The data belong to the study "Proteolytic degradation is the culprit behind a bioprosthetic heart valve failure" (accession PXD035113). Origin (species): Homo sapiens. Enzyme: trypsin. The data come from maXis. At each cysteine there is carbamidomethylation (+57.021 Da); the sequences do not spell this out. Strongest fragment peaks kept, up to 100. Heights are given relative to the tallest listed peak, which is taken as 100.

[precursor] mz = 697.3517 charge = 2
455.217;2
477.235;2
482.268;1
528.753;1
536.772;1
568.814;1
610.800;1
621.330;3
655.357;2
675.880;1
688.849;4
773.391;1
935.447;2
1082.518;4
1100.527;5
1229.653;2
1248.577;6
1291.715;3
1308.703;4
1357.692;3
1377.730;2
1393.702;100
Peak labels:
| m/z | ion |
|---|---|
| 773.391 | y7 |
| 621.330 | b5 |
| 477.235 | b9++ |
| 1100.527 | b10 +F |
| 935.447 | b9-H2O |
| 1082.518 | b10-H2O |
| 688.849 | prec-NH3++ |
| 1393.702 | prec |
Match: NRNVHSGSTFFK
How sure: 0.90
Modifications: none
Theoretical neutral mass: 1392.6898 Da
Explained intensity: 79%
Cleavages seen: 3 of 11
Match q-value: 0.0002
Organism: Homo sapiens
Measured neutral mass: 1392.689 Da
Stretches of unproven order: N1-H5, S6-T9, F11-K12